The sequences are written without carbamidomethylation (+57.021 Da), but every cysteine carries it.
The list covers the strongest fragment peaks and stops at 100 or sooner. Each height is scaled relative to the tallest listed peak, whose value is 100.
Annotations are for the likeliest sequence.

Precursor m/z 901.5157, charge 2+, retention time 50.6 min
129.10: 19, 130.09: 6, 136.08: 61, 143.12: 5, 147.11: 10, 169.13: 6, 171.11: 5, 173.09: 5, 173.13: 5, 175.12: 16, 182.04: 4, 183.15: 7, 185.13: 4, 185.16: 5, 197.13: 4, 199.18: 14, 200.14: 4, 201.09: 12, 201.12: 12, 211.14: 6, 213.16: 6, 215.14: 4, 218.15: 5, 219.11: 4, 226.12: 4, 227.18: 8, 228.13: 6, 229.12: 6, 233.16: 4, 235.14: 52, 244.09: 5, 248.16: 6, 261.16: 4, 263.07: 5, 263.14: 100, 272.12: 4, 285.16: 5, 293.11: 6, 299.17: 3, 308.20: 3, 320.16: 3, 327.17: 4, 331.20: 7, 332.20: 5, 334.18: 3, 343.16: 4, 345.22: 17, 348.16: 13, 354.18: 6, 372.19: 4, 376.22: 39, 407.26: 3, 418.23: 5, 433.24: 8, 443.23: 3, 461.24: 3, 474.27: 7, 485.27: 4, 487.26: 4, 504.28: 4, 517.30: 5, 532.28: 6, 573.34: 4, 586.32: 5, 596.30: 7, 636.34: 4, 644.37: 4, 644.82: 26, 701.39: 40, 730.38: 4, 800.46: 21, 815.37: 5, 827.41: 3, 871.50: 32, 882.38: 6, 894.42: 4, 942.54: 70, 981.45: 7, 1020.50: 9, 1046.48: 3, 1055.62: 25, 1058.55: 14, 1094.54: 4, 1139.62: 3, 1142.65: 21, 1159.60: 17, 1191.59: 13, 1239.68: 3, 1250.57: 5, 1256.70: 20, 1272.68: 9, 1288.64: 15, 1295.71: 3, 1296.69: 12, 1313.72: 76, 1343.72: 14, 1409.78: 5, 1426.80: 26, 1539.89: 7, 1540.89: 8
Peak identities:
  175.12 y1+
  345.22 y3+
  474.27 y4+
  573.34 y5+
  644.37 y6+
  701.39 y7+
  800.46 y8+
  871.50 y9+
  942.54 y10+
  1055.62 y11+
  1142.65 y12+
  1256.70 y13+
  1313.72 y14+
  1426.80 y15+
  1539.89 y16+
  263.14 b2+
  376.22 b3+
  1239.68 y13-NH3+
  1295.71 y14-H2O+
  1296.69 y14-NH3+
  1409.78 y15-NH3+
  730.38 b7-NH3+
  235.14 a2+
  143.12 int. IG-CO
  171.11 int. IG
  173.13 int. SI-CO
  185.13 int. IA
  185.16 int. VI-CO
  199.18 int. II-CO
  201.12 int. SI
  213.16 int. VI
  227.18 int. II
  228.13 int. AVG
  229.12 int. VE
  285.16 int. IGN
  299.17 int. AAVG
  372.19 int. IGNS
  136.08 imm. Y
  1540.89 y16+ iso1
Top candidate: YVIIGNSIAAVGAVEGIR
ID confidence: confident
PTMs: none
Formula: C81H136N22O24
Calculated mass: 1801.0098 Da
Mass error: +3.9 ppm
Intensity explained: 66%
Protein: FAD-dependent pyridine nucleotide-disulfide oxidoreductase (Cthe_0200, A3DBW2)
Organism: Acetivibrio thermocellus
Order not fixed by the main ion series: Y1-V2, G16-I17

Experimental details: Digested with trypsin. Which instrument and fragmentation? Q Exactive and HCD.